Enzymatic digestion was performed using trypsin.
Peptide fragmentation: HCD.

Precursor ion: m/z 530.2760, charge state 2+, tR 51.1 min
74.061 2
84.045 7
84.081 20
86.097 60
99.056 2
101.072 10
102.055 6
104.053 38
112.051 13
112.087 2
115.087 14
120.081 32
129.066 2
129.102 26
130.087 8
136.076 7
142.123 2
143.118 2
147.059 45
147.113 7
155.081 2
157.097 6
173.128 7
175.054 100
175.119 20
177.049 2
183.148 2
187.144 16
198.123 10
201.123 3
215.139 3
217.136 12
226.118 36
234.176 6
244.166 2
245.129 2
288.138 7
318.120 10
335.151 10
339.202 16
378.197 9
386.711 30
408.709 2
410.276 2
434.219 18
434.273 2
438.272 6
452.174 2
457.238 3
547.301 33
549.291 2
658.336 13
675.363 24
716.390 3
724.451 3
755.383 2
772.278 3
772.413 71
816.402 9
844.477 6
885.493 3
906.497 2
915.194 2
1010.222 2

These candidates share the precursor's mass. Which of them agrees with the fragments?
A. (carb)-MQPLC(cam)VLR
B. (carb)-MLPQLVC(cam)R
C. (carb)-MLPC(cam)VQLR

B. Totals of matched b and y ions: 4 for A, 10 for B and 7 for C.

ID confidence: confident
Labelled peaks: 84.05 -> immonium Q-NH3; 86.10 -> immonium L/I; 101.07 -> immonium Q; 104.05 -> immonium M; 112.09 -> immonium R-NH3; 147.06 -> a1; 175.05 -> b1; 175.12 -> y1; 198.12 -> PQ-CO internal; 226.12 -> PQ internal; 288.14 -> b2; 318.12 -> y2-NH3; 335.15 -> y2; 339.20 -> LPQ internal; 378.20 -> y6-NH3++; 386.71 -> y6++; 434.22 -> y3; 438.27 -> PQLV internal; 547.30 -> y4; 658.34 -> y5-NH3; 675.36 -> y5; 755.38 -> y6-NH3; 772.41 -> y6; 885.49 -> y7